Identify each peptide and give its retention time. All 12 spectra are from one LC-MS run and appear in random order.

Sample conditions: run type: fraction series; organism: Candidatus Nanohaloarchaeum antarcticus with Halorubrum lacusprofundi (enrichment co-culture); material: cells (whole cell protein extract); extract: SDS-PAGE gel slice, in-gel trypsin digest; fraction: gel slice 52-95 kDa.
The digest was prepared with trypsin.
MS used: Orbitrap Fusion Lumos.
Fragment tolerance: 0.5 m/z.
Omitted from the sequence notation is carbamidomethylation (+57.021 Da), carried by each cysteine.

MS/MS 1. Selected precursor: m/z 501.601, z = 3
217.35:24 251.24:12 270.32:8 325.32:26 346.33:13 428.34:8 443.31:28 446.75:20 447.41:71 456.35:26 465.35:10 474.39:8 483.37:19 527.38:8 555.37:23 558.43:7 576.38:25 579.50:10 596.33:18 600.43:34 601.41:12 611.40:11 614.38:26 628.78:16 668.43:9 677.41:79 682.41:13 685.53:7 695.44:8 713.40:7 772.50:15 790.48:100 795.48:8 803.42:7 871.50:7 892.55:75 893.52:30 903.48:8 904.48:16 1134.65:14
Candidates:
  SAPLNMVLTETGAAK (prob. 99%)
Marked peaks: 790.48 -> y8; 677.41 -> y7; 447.41 -> y5; 614.38 -> b6; 576.38 -> y6; 483.37 -> b5; 596.33 -> b6-18; 772.50 -> y8-18; 1134.65 -> y11; 346.33 -> y4; 465.35 -> b5-18; 579.50 -> b11(2+); 695.44 -> b7-18; 871.50 -> y9-18; 713.40 -> b7; 558.43 -> y6-18
Elution time: 34.2 minutes

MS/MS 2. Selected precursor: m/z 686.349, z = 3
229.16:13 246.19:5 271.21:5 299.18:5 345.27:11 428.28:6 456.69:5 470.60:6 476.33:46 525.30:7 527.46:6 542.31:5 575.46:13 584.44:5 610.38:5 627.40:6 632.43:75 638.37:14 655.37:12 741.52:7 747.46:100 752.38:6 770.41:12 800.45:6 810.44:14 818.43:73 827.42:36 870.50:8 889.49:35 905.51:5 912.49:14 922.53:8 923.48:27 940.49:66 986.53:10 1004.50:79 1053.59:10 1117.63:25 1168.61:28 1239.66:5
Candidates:
  AGAVENLDGIIDAADGVMVAR (prob. 99%)
Marked peaks: 747.46 -> y7; 1004.50 -> y10; 632.43 -> y6; 818.43 -> y8; 940.49 -> b10; 476.33 -> y4; 827.42 -> b9; 889.49 -> y9; 1168.61 -> b12; 923.48 -> b10-17; 1117.63 -> y11; 810.44 -> b9-17; 912.49 -> a10; 638.37 -> b7-17; 575.46 -> y5; 229.16 -> y2-17; 655.37 -> b7; 770.41 -> b8; 345.27 -> y3; 1053.59 -> b11; 986.53 -> y10-18; 922.53 -> b10-18; 525.30 -> b6-17; 627.40 -> a7; 428.28 -> b5; 752.38 -> b8-18; 527.46 -> b11(2+); 800.45 -> y8-18; 1239.66 -> b13; 271.21 -> a4; 246.19 -> y2; 299.18 -> b4; 542.31 -> b6
Elution time: 40.5 minutes

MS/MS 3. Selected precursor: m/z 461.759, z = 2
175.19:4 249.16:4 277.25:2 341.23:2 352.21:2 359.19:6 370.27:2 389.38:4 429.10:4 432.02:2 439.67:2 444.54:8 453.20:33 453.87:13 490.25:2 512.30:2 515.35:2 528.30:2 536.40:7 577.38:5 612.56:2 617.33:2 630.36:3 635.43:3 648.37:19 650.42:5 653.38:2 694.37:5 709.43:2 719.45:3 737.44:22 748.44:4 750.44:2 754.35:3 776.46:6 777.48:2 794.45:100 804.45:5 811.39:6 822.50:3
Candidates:
  KGSNFTIR (prob. 99%)
Marked peaks: 794.45 -> y7; 453.20 -> p-18(2+); 737.44 -> y6; 536.40 -> y4; 776.46 -> y7-18; 650.42 -> y5; 175.19 -> y1; 389.38 -> y3; 748.44 -> b7; 719.45 -> y6-18; 635.43 -> b6; 617.33 -> b6-18; 370.27 -> b4-17
Elution time: 23.5 minutes

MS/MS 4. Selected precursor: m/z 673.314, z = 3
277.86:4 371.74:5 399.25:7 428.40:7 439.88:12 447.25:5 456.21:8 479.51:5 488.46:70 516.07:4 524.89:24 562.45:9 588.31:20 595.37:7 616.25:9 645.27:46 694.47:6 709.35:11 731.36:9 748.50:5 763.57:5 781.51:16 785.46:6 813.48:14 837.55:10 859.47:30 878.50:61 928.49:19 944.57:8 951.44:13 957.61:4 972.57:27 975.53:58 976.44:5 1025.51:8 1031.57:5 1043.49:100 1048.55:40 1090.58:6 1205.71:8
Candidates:
  RGDVCGPADDPPSVAETFK (prob. 99%)
Marked peaks: 1043.49 -> b10; 488.46 -> y9(2+); 878.50 -> y8; 975.53 -> y9; 645.27 -> b6; 588.31 -> b5; 928.49 -> b9; 781.51 -> y7; 813.48 -> b8; 439.88 -> y8(2+); 1205.71 -> y11; 1025.51 -> b10-18; 595.37 -> y5; 428.40 -> b4; 785.46 -> a8; 1090.58 -> y10; 694.47 -> y6; 763.57 -> y7-18; 976.44 -> y9 isotope; 371.74 -> b7(2+); 479.51 -> y9-18(2+); 957.61 -> y9-18
Elution time: 28.7 minutes

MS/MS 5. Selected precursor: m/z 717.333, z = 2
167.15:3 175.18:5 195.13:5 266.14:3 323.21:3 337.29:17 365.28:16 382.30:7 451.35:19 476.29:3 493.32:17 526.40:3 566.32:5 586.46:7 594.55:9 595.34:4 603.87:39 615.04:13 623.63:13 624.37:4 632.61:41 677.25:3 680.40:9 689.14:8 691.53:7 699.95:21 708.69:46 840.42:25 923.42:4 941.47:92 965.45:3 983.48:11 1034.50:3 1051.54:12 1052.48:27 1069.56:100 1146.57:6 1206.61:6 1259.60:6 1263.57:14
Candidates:
  GLGHQTCNDYLR (prob. 99%)
Marked peaks: 1069.56 -> y8; 941.47 -> y7; 708.69 -> p-18(2+); 632.61 -> y10(2+); 603.87 -> y9(2+); 1052.48 -> y8-17; 840.42 -> y6; 451.35 -> y3; 493.32 -> b5; 337.29 -> a4; 365.28 -> b4; 1263.57 -> y10; 623.63 -> y10-18(2+); 1051.54 -> y8-18; 983.48 -> b9; 680.40 -> y5; 689.14 -> y11(2+); 1259.60 -> b11; 1206.61 -> y9; 1146.57 -> b10; 175.18 -> y1; 566.32 -> y4; 923.42 -> y7-18; 476.29 -> b5-17; 526.40 -> y8-18(2+); 965.45 -> b9-18
Elution time: 24.5 minutes

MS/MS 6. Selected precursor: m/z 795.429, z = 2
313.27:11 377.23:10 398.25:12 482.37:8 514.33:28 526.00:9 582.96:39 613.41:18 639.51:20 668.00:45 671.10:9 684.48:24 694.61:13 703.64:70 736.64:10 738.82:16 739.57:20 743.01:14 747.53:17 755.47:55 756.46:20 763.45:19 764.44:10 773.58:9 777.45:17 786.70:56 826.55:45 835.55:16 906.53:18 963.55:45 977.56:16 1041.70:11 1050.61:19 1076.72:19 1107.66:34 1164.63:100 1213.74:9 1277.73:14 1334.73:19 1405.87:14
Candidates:
  LAAGLGGSHAAAVHTTR (prob. 99%)
Marked peaks: 1164.63 -> y12; 703.64 -> y15(2+); 786.70 -> p-18(2+); 755.47 -> y7; 963.55 -> y9; 826.55 -> y8; 668.00 -> y14(2+); 582.96 -> y12(2+); 1107.66 -> y11; 514.33 -> y4; 684.48 -> y6; 756.46 -> y7 isotope; 639.51 -> y13(2+); 1076.72 -> b13; 1050.61 -> y10; 1334.73 -> y14; 613.41 -> y5; 906.53 -> b11; 835.55 -> b10; 977.56 -> b12; 1405.87 -> y15; 1277.73 -> y13; 694.61 -> y15-18(2+); 398.25 -> a5; 313.27 -> b4; 377.23 -> y3; 526.00 -> y10(2+); 1213.74 -> b14; 482.37 -> y9(2+)
Elution time: 22.9 minutes

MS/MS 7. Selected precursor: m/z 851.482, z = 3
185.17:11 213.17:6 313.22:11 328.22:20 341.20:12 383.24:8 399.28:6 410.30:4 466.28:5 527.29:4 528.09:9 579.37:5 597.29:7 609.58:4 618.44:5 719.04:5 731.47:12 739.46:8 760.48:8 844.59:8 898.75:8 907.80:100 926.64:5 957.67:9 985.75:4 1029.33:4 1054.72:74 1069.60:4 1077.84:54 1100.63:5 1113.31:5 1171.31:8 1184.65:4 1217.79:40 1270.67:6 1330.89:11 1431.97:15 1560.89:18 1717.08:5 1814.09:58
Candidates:
  LVDAPSGVPGVETLYPLLLESVRK (prob. 99%)
Marked peaks: 907.80 -> y16(2+); 1054.72 -> y9; 1814.09 -> y16; 1077.84 -> y20(2+); 1217.79 -> y10; 328.22 -> b3; 1560.89 -> y13; 1431.97 -> y12; 731.47 -> y6; 1330.89 -> y11; 185.17 -> a2; 957.67 -> y8; 528.09 -> y9(2+); 844.59 -> y7; 739.46 -> b8; 898.75 -> y16-18(2+); 399.28 -> b4; 213.17 -> b2; 1113.31 -> y21(2+); 1717.08 -> y15; 719.04 -> y20(3+); 618.44 -> y5; 609.58 -> y10(2+); 1029.33 -> y19(2+); 985.75 -> y18(2+)
Elution time: 41.9 minutes

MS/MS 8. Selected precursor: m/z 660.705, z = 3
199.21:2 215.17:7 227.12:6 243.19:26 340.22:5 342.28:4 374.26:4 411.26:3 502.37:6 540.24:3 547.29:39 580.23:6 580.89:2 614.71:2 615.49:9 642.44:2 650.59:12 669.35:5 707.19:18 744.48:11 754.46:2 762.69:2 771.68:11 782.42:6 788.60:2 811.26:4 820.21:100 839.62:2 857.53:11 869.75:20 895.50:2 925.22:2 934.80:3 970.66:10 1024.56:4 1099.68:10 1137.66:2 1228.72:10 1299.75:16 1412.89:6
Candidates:
  IEVPEIAEELIEIKGAAR (prob. 99%)
Marked peaks: 820.21 -> y15(2+); 547.29 -> y15(3+); 243.19 -> b2; 869.75 -> y16(2+); 707.19 -> y13(2+); 1299.75 -> y12; 650.59 -> y12(2+); 744.48 -> y7; 857.53 -> y8; 771.68 -> y14(2+); 1228.72 -> y11; 1099.68 -> y10; 970.66 -> y9; 615.49 -> y6; 215.17 -> a2; 1412.89 -> y13; 502.37 -> y5; 580.23 -> y16(3+); 374.26 -> y4; 342.28 -> b3; 411.26 -> a4
Elution time: 40.1 minutes

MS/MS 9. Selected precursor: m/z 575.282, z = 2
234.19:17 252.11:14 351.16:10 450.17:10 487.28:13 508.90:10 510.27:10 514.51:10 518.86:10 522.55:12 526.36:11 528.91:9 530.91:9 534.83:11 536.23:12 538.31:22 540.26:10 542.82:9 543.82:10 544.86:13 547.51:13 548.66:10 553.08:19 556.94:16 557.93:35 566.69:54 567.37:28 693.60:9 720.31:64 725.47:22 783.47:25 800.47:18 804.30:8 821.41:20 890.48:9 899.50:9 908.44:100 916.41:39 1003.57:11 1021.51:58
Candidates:
  KLSTPCNDSK (prob. 99%)
Marked peaks: 908.44 -> y8; 720.31 -> y6; 1021.51 -> y9; 566.69 -> p-18(2+); 916.41 -> b8; 783.47 -> b7-18; 821.41 -> y7; 234.19 -> y2; 1003.57 -> b9; 510.27 -> b5-17; 899.50 -> b8-17
Elution time: 19.5 minutes

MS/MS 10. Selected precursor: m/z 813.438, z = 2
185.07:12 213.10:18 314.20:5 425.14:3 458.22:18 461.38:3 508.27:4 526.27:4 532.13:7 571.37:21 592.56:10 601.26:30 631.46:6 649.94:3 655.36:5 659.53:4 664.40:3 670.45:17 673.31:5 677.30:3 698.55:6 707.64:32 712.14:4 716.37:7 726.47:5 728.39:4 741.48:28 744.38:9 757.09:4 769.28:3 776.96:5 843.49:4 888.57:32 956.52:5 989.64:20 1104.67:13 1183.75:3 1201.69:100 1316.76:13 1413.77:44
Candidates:
  LVPDPDTFAVLPWR (prob. 99%)
Marked peaks: 1201.69 -> y10; 1413.77 -> y12; 888.57 -> y7; 707.64 -> y12(2+); 601.26 -> y10(2+); 741.48 -> y6; 571.37 -> y4; 989.64 -> y8; 458.22 -> y3; 213.10 -> b2; 670.45 -> y5; 1316.76 -> y11; 1104.67 -> y9; 185.07 -> a2; 592.56 -> y10-18(2+); 698.55 -> y12-18(2+); 956.52 -> b9; 757.09 -> y13(2+); 649.94 -> y11-18(2+); 1183.75 -> y10-18; 425.14 -> b4
Elution time: 41.3 minutes

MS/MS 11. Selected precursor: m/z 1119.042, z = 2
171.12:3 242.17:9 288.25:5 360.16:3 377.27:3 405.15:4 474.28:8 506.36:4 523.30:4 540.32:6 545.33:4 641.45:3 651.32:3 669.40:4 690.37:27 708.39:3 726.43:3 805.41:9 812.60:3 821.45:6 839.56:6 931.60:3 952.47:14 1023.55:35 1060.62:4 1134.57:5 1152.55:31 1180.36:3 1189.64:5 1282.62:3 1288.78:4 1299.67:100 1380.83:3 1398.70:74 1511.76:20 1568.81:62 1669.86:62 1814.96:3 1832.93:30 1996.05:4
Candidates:
  GLAYYTGLVFEAFDSEGELR (prob. 99%)
Marked peaks: 1299.67 -> y11; 1398.70 -> y12; 1669.86 -> y15; 1568.81 -> y14; 1023.55 -> y9; 1152.55 -> y10; 1832.93 -> y16; 690.37 -> y6; 1511.76 -> y13; 952.47 -> y8; 242.17 -> b3; 805.41 -> y7; 474.28 -> y4; 821.45 -> b8-18; 540.32 -> a5; 839.56 -> b8; 1134.57 -> y10-18; 288.25 -> y2; 405.15 -> b4; 669.40 -> b6; 1996.05 -> y17; 1380.83 -> y12-18; 726.43 -> b7; 708.39 -> b7-18; 171.12 -> b2; 377.27 -> a4; 1282.62 -> y11-17; 1814.96 -> y16-18; 651.32 -> b6-18
Elution time: 44.5 minutes

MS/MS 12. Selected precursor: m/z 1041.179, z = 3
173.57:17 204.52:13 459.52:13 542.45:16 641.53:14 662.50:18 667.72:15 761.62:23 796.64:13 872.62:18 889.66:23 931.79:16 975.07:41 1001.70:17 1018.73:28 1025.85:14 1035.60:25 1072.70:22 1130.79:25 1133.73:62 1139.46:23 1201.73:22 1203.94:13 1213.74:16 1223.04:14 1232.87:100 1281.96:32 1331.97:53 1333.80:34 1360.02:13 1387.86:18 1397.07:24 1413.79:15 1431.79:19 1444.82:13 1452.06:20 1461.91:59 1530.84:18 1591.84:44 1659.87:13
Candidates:
  TVEETVGEKVEETVEETVDEKVEETVGK (prob. 99%)
Marked peaks: 1232.87 -> y11; 1133.73 -> y10; 1331.97 -> y24(2+); 1591.84 -> y14; 1333.80 -> y12; 1281.96 -> y23(2+); 1018.73 -> y9; 1035.60 -> p-18(3+); 1397.07 -> y25(2+); 889.66 -> y8; 761.62 -> y7; 1139.46 -> y20(2+); 1072.70 -> b10; 1201.73 -> b11; 1431.79 -> b13; 1387.86 -> y25-18(2+); 662.50 -> y6; 872.62 -> y8-17; 1530.84 -> b14; 1001.70 -> y9-17; 931.79 -> y25(3+); 542.45 -> b5-18; 667.72 -> y12(2+); 1413.79 -> b13-18; 1025.85 -> y18(2+); 1444.82 -> y13-18; 1659.87 -> b15; 1360.02 -> b24(2+); 1203.94 -> y21(2+); 796.64 -> y14(2+)
Elution time: 40.3 minutes